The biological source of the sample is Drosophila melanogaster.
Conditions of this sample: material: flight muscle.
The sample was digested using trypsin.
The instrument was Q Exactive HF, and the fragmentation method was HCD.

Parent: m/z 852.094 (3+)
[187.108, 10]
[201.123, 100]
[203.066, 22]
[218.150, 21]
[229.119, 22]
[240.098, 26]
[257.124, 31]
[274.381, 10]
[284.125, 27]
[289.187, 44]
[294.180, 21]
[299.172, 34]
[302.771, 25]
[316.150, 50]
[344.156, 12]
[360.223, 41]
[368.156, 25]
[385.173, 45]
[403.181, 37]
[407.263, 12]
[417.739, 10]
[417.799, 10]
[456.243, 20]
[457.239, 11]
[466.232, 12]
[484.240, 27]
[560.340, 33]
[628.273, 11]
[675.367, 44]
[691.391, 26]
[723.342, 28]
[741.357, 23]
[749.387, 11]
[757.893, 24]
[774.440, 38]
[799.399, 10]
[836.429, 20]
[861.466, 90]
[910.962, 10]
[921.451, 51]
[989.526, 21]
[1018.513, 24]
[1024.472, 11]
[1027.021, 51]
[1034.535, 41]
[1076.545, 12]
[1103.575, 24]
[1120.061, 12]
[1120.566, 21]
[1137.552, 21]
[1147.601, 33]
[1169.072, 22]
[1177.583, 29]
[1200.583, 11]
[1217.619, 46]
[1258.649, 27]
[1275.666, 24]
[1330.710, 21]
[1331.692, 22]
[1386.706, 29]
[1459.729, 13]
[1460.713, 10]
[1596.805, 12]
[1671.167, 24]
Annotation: 218.150: y2+ +AK; 289.187: y3+ +A; 360.223: y4+ +A; 560.340: y6+ +SL; 675.367: y7+ +D; 774.440: y8+ +V; 861.466: y9+ +S; 989.526: y10+ +Q; 1103.575: y11+ +N; 1217.619: y12+ +N; 1330.710: y13+ +I; 1459.729: y14+ +E; 1596.805: y15+ +H; 1027.021: y19++; 1076.545: y20++ +V; 1120.061: y21++ +S; 1177.583: y22++ +D; 201.123: b2+ +SL; 316.150: b3+ +D; 403.181: b4+ +S; 1169.072: b22++; 1200.583: y12-NH3+; 910.962: y17-NH3++; 1018.513: y19-NH3++; 385.173: b4-H2O+; 484.240: b5-H2O+; 187.108: int SV; 203.066: int DS; 229.119: int LD; 257.124: int QQ; 344.156: int SQQ; 457.239: int SQQL; 1120.566: y21++ isotope
Possible sequences:
1) SLDSVSQQLHEINNQSVDSLAAAK | 99%
Modified residues: none
Elemental formula: C106H176N32O41
Calculated mass: 2553.2671 Da
Matched intensity: 60%
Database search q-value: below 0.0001
Precursor neutral mass: 2553.260 Da
Residues whose order the peaks leave open: S1-L2, S6-L9, S19-L20, A23-K24